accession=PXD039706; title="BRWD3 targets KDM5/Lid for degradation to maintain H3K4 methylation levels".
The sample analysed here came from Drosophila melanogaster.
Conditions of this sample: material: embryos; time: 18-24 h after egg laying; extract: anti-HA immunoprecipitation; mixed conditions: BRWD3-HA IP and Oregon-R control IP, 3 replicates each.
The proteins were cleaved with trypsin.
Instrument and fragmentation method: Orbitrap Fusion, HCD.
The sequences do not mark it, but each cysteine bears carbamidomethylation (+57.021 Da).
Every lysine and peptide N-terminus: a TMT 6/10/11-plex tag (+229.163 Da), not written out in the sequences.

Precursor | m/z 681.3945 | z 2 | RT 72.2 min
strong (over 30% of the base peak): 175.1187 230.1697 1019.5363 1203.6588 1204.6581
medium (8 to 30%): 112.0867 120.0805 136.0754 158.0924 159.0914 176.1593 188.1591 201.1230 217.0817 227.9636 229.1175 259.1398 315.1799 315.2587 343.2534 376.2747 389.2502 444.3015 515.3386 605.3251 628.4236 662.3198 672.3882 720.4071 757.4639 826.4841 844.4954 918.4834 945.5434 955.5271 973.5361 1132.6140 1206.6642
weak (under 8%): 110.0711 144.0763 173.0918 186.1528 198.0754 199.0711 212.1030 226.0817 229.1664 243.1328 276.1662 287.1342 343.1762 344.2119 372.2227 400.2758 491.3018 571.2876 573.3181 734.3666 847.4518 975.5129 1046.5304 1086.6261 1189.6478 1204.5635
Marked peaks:
175.1187  y(1)
276.1662  y(2)
389.2502  y(3)
605.3251  y(5)
734.3666  y(6)
847.4518  y(7)
918.4834  y(8)
1019.5363  y(9)
343.2534  b(1)
444.3015  b(2)
515.3386  b(3)
628.4236  b(4)
757.4639  b(5)
844.4954  b(6)
973.5361  b(7)
1086.6261  b(8)
158.0924  y(1)-NH3
259.1398  y(2)-NH3
372.2227  y(3)-NH3
826.4841  b(6)-H2O
955.5271  b(7)-H2O
315.2587  a(1)
945.5434  a(7)
672.3882  precursor-H2O++
173.0918  int. TA
199.0711  int. ES-H2O
217.0817  int. ES
243.1328  int. LE
112.0867  immonium R-NH3
230.1697  intact tag
Candidate: ITALESELTR
Confidence: confident, 99%
Close rivals: n/a
Mods: only the fixed ones
Formula: C56[13C]4H105N14[15N]O20
Calculated monoisotopic mass: 1360.7765 Da
Cleavages seen: 9 of 9
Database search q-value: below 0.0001
Order taken from the database: none